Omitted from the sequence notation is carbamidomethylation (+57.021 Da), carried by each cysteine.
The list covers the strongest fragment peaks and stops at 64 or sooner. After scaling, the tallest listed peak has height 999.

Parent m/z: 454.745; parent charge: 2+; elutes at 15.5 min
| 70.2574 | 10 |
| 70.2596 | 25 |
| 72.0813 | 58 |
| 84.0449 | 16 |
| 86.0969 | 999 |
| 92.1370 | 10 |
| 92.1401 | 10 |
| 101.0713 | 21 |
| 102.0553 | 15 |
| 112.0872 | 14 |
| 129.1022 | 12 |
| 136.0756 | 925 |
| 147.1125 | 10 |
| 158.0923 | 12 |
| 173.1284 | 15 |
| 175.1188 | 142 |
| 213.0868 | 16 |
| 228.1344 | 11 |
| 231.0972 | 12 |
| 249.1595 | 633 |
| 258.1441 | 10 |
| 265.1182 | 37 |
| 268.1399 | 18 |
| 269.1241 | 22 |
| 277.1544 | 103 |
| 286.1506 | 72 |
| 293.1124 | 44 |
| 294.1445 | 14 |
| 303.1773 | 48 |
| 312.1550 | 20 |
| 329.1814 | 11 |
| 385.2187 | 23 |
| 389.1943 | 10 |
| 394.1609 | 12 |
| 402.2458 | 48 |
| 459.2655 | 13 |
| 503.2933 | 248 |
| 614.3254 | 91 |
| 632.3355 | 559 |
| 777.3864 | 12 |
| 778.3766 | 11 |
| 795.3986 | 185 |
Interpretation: LYETVQR (confidence 0.99)
PTMs: none
Formula: C40H65N11O13
Calculated monoisotopic mass: 907.4763 Da
Backbone bonds with an ion: 6 of 6
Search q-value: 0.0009
Source protein: Fe-S oxidoreductase (COPRO5265_1239, B5Y9U8)
Residues: 300-306
Precursor neutral mass: 907.475 Da
Interpreted peaks:
72.08 imm. V
84.04 imm. E-H2O
86.10 imm. L/I
101.07 imm. Q
102.06 imm. E
112.09 imm. R-NH3
136.08 imm. Y
158.09 y1-NH3
175.12 y1
213.09 int ET-H2O
228.13 int VQ
231.10 int ET
249.16 a2
265.12 int YE-CO
277.15 b2
286.15 y2-NH3
293.11 int YE
303.18 y2
329.18 int TVQ
385.22 y3-NH3
389.19 y6-H2O++
394.16 int YET
402.25 y3
503.29 y4
614.33 y5-H2O
632.34 y5
777.39 y6-H2O
778.38 y6-NH3
795.40 y6

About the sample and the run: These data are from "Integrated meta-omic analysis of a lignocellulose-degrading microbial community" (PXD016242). Sample conditions: organism: SEM1b microbial consortium (Ruminiclostridium thermocellum, Coprothermobacter proteolyticus, Methanothermobacter thermautotrophicus and others); material: cells from culture; medium: spruce cellulose medium; time: 23 h. The sample was digested using trypsin. Run on Q Exactive, fragmented with HCD.